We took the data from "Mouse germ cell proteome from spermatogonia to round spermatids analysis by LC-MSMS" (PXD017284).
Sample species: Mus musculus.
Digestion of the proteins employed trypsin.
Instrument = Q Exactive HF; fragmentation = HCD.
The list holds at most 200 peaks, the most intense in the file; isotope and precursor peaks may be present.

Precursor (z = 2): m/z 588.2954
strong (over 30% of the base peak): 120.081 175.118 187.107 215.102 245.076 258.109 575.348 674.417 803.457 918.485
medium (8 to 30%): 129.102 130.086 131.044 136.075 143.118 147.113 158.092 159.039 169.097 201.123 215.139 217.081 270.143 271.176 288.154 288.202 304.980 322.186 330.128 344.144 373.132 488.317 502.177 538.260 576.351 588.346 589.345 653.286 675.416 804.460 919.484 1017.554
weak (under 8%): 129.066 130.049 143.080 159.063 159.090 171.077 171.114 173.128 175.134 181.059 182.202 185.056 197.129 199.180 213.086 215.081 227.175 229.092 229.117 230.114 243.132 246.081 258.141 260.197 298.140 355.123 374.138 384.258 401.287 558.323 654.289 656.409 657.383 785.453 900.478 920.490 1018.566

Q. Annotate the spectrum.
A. 175.118 y1, 288.202 y2, 401.287 y3, 488.317 y4, 575.348 y5, 674.417 y6, 803.457 y7, 918.485 y8, 1017.554 y9, 159.039 b1, 258.109 b2, 373.132 b3, 502.177 b4, 158.092 y1-17, 271.176 y2-17, 384.258 y3-17, 558.323 y5-17, 656.409 y6-18, 785.453 y7-18, 900.478 y8-18, 355.123 b3-18, 131.044 a1, 230.114 a2, 169.097 internal VS-18, 173.128 internal SL-28, 187.107 internal VS, 199.180 internal LL-28, 201.123 internal SL, 215.102 internal VD, 217.081 internal DE-28, 227.175 internal LL, 229.117 internal EV, 245.076 internal DE, 270.143 internal SSL-18, 288.154 internal SSL, 344.144 internal VDE, 246.081 internal DE iso1, 374.138 b3 iso1, 576.351 y5 iso1, 675.416 y6 iso1, 804.460 y7 iso1, 919.484 y8 iso1, 920.490 y8 iso2

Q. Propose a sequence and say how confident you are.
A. [Carbamyl]-DVDEVSSLLR - fairly high, 85%

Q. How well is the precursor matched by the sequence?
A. Compared with the calculated m/z (588.2988), the error amounts to -5.7 ppm.

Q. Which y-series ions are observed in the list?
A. y1, y2, y3, y4, y5, y6, y7, y8 and y9.

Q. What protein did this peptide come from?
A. T-complex protein 1 subunit theta (Cct8, P42932), residues 156 to 165; number of other genes with the same peptide: 1.

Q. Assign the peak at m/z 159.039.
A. m/z 159.039 represents b1, namely the first residue (D), charge 1+.